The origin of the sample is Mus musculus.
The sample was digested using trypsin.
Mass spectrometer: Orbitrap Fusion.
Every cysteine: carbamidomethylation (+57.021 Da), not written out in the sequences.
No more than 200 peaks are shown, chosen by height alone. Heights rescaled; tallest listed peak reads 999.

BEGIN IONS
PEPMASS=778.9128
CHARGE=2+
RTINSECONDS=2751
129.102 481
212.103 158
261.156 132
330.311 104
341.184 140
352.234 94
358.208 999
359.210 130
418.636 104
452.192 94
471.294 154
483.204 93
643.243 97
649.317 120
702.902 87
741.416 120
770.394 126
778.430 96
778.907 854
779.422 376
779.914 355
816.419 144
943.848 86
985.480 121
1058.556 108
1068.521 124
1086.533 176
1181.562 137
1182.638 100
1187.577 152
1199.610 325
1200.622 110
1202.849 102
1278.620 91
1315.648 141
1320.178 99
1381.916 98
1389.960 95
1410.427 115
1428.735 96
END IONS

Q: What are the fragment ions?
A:
261.156: y(2) +NK
358.208: y(3) +P
471.294: y(4) +L
816.419: y(7) +DET
1058.556: y(9) +EI
1187.577: y(10) +E
1315.648: y(11) +Q
1428.735: y(12) +L
741.416: b(6)
985.480: b(8) +DE
1086.533: b(9) +T
1199.610: b(10) +L
129.102: y(1)-H2O
341.184: y(3)-NH3
649.317: y(11)-H2O++
352.234: b(3)-H2O
1068.521: b(9)-H2O
770.394: p-NH3++
212.103: internal-PN
359.210: y(3) isotope
1200.622: b(10) isotope

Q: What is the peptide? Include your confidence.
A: KLQEEIDETLPNK
Est. probability: 0.99

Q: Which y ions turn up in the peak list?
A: y2, y3, y4, y7, y9, y10, y11 and y12.

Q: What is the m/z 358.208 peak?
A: m/z 358.208 is labelled y(3), which refers to the last 3 residues (PNK), charge 1+.